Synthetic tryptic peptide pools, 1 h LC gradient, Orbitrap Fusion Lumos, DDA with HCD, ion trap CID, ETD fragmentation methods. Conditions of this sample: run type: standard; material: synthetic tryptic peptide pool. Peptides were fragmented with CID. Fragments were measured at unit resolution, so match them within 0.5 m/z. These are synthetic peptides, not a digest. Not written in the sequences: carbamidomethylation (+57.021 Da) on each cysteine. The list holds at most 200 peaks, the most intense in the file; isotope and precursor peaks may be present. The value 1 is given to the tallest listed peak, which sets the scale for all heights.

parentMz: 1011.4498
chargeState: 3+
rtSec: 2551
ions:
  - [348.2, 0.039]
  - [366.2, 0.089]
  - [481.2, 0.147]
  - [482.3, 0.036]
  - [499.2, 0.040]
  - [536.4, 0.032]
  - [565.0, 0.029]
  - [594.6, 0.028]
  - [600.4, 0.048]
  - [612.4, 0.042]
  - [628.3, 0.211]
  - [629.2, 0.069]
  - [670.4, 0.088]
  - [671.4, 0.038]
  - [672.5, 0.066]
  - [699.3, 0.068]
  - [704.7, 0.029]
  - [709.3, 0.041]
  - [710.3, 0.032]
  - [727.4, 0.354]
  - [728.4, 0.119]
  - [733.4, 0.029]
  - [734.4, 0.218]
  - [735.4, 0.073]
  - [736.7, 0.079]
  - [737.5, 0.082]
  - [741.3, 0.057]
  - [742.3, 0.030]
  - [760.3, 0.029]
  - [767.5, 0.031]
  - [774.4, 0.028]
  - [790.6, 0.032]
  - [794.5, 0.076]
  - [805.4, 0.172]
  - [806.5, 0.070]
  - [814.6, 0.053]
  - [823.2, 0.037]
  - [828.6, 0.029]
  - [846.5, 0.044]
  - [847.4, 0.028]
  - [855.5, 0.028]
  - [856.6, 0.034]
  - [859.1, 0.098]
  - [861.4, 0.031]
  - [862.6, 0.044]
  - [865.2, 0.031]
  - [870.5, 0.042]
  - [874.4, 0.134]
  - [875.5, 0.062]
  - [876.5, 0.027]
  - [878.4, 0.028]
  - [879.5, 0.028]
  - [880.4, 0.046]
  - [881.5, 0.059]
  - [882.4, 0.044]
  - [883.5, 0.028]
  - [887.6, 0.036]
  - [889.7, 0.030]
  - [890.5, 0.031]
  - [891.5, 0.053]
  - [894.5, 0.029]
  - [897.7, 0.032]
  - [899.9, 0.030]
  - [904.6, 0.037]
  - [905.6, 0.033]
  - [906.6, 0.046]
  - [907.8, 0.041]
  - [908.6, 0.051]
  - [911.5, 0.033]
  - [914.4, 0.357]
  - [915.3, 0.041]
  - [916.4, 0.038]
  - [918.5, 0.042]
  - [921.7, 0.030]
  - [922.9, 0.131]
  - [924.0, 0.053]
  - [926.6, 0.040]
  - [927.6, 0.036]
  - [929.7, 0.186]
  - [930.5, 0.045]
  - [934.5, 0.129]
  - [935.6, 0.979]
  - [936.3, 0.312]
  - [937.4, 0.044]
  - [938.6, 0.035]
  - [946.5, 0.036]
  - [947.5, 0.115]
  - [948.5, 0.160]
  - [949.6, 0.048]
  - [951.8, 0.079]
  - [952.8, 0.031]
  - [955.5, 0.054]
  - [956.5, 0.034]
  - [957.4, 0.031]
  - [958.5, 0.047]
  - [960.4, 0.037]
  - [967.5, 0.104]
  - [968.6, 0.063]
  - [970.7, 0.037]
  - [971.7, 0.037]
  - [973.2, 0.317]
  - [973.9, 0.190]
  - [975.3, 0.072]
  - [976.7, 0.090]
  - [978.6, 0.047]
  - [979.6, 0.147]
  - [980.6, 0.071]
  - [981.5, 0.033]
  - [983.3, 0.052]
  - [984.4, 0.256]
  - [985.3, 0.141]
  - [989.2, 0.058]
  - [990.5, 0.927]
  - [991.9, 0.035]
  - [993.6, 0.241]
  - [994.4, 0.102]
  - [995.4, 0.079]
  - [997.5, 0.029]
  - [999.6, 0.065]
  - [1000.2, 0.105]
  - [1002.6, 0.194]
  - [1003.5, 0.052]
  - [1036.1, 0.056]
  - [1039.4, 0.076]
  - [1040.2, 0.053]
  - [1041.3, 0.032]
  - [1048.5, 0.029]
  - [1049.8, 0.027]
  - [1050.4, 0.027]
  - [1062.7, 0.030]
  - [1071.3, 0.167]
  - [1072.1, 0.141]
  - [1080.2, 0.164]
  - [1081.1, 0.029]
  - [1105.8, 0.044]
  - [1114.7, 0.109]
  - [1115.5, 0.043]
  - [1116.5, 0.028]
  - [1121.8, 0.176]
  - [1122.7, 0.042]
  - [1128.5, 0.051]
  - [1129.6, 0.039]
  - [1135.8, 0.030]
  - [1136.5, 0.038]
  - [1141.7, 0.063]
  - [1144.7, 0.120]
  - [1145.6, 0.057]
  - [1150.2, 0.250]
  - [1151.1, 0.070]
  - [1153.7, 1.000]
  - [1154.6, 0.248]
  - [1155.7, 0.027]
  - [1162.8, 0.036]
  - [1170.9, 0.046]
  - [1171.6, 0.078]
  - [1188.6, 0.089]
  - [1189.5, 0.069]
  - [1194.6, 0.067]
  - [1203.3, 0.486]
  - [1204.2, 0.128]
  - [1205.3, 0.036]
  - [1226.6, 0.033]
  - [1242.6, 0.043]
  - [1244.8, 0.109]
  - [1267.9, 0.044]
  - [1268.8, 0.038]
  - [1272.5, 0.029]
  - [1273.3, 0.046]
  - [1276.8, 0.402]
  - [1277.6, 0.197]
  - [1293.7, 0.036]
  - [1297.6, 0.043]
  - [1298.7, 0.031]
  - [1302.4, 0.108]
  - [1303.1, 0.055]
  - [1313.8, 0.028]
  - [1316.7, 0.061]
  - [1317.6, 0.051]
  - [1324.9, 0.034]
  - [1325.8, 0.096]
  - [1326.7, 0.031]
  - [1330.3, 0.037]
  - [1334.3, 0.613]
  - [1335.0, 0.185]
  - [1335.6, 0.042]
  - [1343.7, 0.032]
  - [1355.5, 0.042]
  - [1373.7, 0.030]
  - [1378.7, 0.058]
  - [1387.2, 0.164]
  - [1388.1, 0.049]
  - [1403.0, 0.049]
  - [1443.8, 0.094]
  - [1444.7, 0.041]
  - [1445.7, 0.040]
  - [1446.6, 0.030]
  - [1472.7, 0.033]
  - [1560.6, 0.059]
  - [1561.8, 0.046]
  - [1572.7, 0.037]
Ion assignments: 734.4 (y6), 805.4 (y7), 934.5 (y8), 1128.5 (y10), 1242.6 (y11), 1343.7 (y12), 1472.7 (y13), 859.1 (y15++), 922.9 (y16++), 1080.2 (y18++), 1153.7 (y19++), 1203.3 (y20++), 1276.8 (y21++), 1334.3 (y22++), 935.6 (y23+++), 973.2 (y24+++), 366.2 (b3), 481.2 (b4), 628.3 (b5), 727.4 (b6), 874.4 (b7), 1002.6 (b8), 1188.6 (b9), 1316.7 (b10), 1560.6 (b12), 1114.7 (b18++), 1150.2 (b19++), 1387.2 (b23++), 1443.8 (b24++), 1144.7 (y19-H2O++), 482.3 (b4 isotope), 629.2 (b5 isotope), 728.4 (b6 isotope), 735.4 (y6 isotope), 806.5 (y7 isotope), 875.5 (b7 isotope), 1003.5 (b8 isotope), 1129.6 (y10 isotope), 1317.6 (b10 isotope), 1561.8 (b12 isotope)
Candidates, best first:
1. DIHDFVFQWQEDETNGHEAPM(+15.99)TEIK | 0.99
Calculated monoisotopic mass: 3031.3294 Da
Precursor mass error: -0.6 ppm
Share of listed intensity explained: 41%
Backbone bonds with an ion: 19 of 24
Residues whose order the peaks leave open: E11-D12, G16-H17, P20-E23